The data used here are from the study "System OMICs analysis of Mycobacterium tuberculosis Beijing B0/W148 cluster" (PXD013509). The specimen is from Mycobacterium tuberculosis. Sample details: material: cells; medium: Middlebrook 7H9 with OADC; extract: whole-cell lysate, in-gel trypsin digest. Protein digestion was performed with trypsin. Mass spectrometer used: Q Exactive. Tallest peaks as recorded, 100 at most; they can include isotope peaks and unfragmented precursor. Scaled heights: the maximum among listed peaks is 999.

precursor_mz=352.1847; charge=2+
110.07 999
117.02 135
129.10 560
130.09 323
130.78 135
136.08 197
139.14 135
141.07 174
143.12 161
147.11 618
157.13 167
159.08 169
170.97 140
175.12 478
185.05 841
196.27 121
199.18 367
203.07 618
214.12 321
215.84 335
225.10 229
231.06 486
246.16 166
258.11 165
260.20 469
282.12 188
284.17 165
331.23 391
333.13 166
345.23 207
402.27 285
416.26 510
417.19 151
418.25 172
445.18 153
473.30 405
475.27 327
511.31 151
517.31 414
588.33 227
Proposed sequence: DDAAALK
Confidence in the match: confident, 99%
Mods: none
Calculated monoisotopic mass: 702.3548 Da
Precursor error: +0.0 ppm
Cleavages seen: 6 of 6
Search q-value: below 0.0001
From protein: Probable endonuclease 4 (end, P9WQ13)
Neutral mass: 702.355 Da
Order not shown by the fragments: none
Ion assignments: 147.11 (y1); 260.20 (y2); 331.23 (y3); 402.27 (y4); 473.30 (y5); 588.33 (y6); 231.06 (b2); 129.10 (y1-H2O); 130.09 (y1-NH3); 203.07 (a2); 214.12 (internal AAA)